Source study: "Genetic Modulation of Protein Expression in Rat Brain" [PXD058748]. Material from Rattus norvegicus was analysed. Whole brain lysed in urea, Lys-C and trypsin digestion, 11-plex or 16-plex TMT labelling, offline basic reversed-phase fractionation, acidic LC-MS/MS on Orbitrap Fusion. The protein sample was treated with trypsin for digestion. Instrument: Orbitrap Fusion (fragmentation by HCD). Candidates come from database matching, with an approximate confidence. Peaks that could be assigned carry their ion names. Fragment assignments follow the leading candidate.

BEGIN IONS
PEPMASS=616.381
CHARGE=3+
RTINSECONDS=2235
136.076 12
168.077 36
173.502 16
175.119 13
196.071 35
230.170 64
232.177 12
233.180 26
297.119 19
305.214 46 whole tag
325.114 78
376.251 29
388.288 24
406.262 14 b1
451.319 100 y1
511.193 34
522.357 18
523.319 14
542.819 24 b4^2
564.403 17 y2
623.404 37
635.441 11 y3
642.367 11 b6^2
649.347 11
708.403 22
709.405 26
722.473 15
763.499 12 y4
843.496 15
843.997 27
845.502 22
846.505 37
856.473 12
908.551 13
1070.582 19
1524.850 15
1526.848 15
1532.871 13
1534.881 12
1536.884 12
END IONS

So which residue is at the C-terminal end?
That is lysine (K).

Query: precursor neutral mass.
The expression (m/z − 1.00728) × 3 evaluates to 1846.121 Da.

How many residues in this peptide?
Residue count: 8.

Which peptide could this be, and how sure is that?
[TMTpro]-TMK[TMTpro]DQALK[TMTpro] (prob. 99%)

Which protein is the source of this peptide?
Synaptotagmin-1 (Syt1, P21707), residues 112 to 119.